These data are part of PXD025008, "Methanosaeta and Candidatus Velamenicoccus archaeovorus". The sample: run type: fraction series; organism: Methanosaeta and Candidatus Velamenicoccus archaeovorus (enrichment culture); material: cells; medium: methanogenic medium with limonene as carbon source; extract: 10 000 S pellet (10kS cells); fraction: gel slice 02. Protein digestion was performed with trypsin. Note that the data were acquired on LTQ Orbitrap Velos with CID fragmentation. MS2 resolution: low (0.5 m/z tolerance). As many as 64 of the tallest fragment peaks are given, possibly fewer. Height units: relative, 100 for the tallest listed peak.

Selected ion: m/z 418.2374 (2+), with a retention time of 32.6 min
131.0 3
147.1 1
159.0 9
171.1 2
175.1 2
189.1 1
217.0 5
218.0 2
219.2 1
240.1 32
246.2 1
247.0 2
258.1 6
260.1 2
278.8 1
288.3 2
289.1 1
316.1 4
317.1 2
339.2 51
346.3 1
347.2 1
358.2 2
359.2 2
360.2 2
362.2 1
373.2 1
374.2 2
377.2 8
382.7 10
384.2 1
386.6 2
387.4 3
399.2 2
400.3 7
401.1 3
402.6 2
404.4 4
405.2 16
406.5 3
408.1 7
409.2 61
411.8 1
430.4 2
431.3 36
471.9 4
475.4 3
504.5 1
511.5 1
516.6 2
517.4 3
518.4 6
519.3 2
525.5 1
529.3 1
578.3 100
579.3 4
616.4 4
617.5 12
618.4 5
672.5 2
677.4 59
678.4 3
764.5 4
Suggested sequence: ASVFGNLK (confident)
Molecular formula: C38H62N10O11; Monoisotopic mass: 834.4600 Da; Precursor error: +0.4 ppm; Cleavages seen: 5 of 7; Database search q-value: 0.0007; Neutral mass: 834.460 Da; Order not shown by the fragments: N6-K8
Ions assigned: [(159.0, "b2"), (240.1, "b3-H2O"), (258.1, "b3"), (339.2, "y6 2+"), (374.2, "y3"), (382.7, "y7 2+"), (405.2, "b4"), (409.2, "precursor-H2O 2+"), (431.3, "y4"), (578.3, "y5"), (579.3, "y5 isotope"), (677.4, "y6"), (678.4, "y6 isotope"), (764.5, "y7")]